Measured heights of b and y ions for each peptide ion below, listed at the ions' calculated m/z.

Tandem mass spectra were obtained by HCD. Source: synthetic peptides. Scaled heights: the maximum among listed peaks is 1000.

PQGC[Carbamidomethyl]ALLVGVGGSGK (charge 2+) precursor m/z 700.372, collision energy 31
[147.1128, 267] <y1>;[204.1343, 208] <y2>;
[226.1186, 930] <b2>;[283.1401, 264] <b3>;
[291.1663, 137] <y3>;[348.1878, 134] <y4>;
[405.2092, 593] <y5>;[443.1707, 172] <b4>;
[504.2776, 125] <y6>;[514.2078, 190] <b5>;
[561.2991, 1000] <y7>;[627.2919, 287] <b6>;
[651.8453, 89] <y14²⁺>;[660.3675, 554] <y8>;
[740.3760, 224] <b7>;[773.4516, 550] <y9>;
[839.4444, 167] <b8>;[886.5356, 688] <y10>;
[896.4658, 86] <b9>;[957.5728, 233] <y11>;
[1117.6034, 109] <y12>;[1174.6249, 846] <y13>;
[1302.6835, 96] <y14>

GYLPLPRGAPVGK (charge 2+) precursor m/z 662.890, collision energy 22
[147.1128, 43] <y1>;[204.1343, 110] <y2>;
[221.0921, 190] <b2>;[334.1761, 197] <b3>;
[400.2554, 68] <y4>;[431.2289, 22] <b4>;
[496.3060, 1000] <y10²⁺>;[511.7927, 8] <b10²⁺>;
[544.3130, 13] <b5>;[552.8480, 306] <y11²⁺>;
[781.4679, 128] <y8>;[894.5519, 16] <y9>;
[925.5254, 82] <b9>;[991.6047, 632] <y10>;
[1104.6888, 11] <y11>;[1121.6466, 88] <b11>;
[1178.6681, 44] <b12>

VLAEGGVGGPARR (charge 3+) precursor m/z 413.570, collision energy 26
[175.1190, 21] <y1>;[213.1598, 89] <b2>;
[278.6693, 2] <y5²⁺>;[284.1969, 12] <b3>;
[307.1801, 10] <y6²⁺>;[356.7143, 2] <y7²⁺>;
[385.2250, 9] <y8²⁺>;[413.7357, 207] <y9²⁺>;
[470.2609, 3] <b5>;[478.2570, 152] <y10²⁺>;
[513.7756, 1000] <y11²⁺>;[527.2824, 2] <b6>;
[532.7960, 2] <b12²⁺>;[556.3314, 3] <y5>;
[570.3176, 232] <y12²⁺>;[613.3528, 11] <y6>;
[769.4427, 2] <y8>;[826.4642, 4] <y9>

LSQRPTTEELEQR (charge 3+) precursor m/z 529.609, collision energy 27
[175.1190, 29] <y1>;[201.1234, 101] <b2>;
[273.1557, 24] <y4²⁺>;[291.6715, 3] <b5²⁺>;
[303.1775, 99] <y2>;[337.6770, 3] <y5²⁺>;
[342.1954, 16] <b6²⁺>;[392.7192, 26] <b7²⁺>;
[402.1983, 7] <y6²⁺>;[432.2201, 147] <y3>;
[452.7222, 5] <y7²⁺>;[457.2405, 49] <b8²⁺>;
[485.2831, 29] <b4>;[521.7618, 80] <b9²⁺>;
[545.3042, 158] <y4>;[551.7724, 20] <y9²⁺>;
[578.3038, 18] <b10²⁺>;[629.8229, 92] <y10²⁺>;
[642.8251, 5] <b11²⁺>;[674.3468, 159] <y5>;
[683.3835, 28] <b6>;[693.8522, 534] <y11²⁺>;
[706.8544, 5] <b12²⁺>;[737.3682, 1000] <y12²⁺>;
[784.4312, 38] <b7>;[803.3893, 70] <y6>;
[904.4371, 18] <y7>;[913.4738, 41] <b8>;
[1005.4847, 7] <y8>;[1042.5164, 62] <b9>;
[1102.5375, 18] <y9>;[1155.6005, 5] <b10>

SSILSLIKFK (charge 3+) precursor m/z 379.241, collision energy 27
[147.1128, 53] <y1>;[175.0713, 272] <b2>;
[268.1837, 14] <y4²⁺>;[288.1554, 23] <b3>;
[294.1812, 157] <y2>;[324.7258, 51] <y5²⁺>;
[368.2418, 149] <y6²⁺>;[401.2395, 14] <b4>;
[422.2762, 227] <y3>;[424.7838, 413] <y7²⁺>;
[481.3259, 128] <y8²⁺>;[488.2715, 5] <b5>;
[524.8419, 102] <y9²⁺>;[535.3602, 275] <y4>;
[648.4443, 255] <y5>;[735.4763, 1000] <y6>;
[848.5604, 410] <y7>

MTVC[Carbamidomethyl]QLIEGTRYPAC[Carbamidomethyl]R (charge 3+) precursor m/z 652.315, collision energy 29
[175.1190, 35] <y1>;[233.0954, 147] <b2>;
[332.1638, 13] <b3>;[490.7402, 102] <y8²⁺>;
[503.2395, 24] <y4>;[555.2615, 114] <y9²⁺>;
[611.8035, 199] <y10²⁺>;[666.3028, 17] <y5>;
[668.3455, 260] <y11²⁺>;[732.3748, 350] <y12²⁺>;
[812.3901, 1000] <y13²⁺>;[822.4039, 13] <y6>;
[861.9244, 714] <y14²⁺>;[912.4482, 289] <y15²⁺>

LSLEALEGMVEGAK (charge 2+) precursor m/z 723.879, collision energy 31
[147.1128, 163] <y1>;[201.1234, 414] <b2>;
[218.1499, 28] <y2>;[275.1714, 300] <y3>;
[314.2074, 64] <b3>;[404.2140, 313] <y4>;
[443.2500, 135] <b4>;[503.2824, 170] <y5>;
[514.2871, 247] <b5>;[623.8210, 17] <y12²⁺>;
[627.3712, 59] <b6>;[634.3229, 102] <y6>;
[691.3444, 1000] <y7>;[756.4138, 50] <b7>;
[820.3869, 987] <y8>;[933.4710, 804] <y9>;
[944.4758, 18] <b9>;[1004.5081, 957] <y10>;
[1133.5507, 537] <y11>;[1246.6348, 156] <y12>;
[1333.6667, 120] <y13>